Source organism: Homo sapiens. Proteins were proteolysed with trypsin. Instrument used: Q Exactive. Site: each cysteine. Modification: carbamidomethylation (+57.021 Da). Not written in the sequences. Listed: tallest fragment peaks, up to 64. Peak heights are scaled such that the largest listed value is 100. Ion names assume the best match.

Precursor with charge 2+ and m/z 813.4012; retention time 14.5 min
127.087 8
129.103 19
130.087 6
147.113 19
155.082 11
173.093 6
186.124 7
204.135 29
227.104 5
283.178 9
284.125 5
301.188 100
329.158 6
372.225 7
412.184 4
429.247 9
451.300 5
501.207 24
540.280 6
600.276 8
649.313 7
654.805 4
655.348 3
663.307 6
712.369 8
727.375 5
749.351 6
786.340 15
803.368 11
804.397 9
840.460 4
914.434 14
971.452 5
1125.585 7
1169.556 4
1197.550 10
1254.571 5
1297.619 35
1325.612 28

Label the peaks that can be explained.
- 147.11: y1 +K
- 204.14: y2 +G
- 301.19: y3 +P
- 372.23: y4 +A
- 429.25: y5 +G
- 655.35: y7 +PE
- 712.37: y8 +G
- 840.46: y9 +K
- 1125.59: y12 +VGE
- 727.38: y15 2+ +RGD
- 329.16: b3 +GDR
- 501.21: b5 +GD
- 600.28: b6 +V
- 786.34: b8 +GE
- 914.43: b9 +K
- 971.45: b10 +G
- 1197.55: b12 +PE
- 1254.57: b13 +G
- 1325.61: b14 +A
- 663.31: b14 2+
- 129.10: y1-H2O
- 130.09: y1-NH3
- 186.12: y2-H2O
- 283.18: y3-H2O
- 540.28: y6-H2O
- 1169.56: a12
- 1297.62: a14
- 804.40: parent-H2O 2+
- 127.09: internal GP-CO
- 155.08: internal GP
- 227.10: internal PE
- 284.13: internal GPE

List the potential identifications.
GDRGDVGEKGPEGAPGK
Confidence: 99%
Could also be: none found

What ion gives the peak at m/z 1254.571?
Peak m/z 1254.571 -> b13: the first 13 residues (GDRGDVGEKGPEG), charge 1+.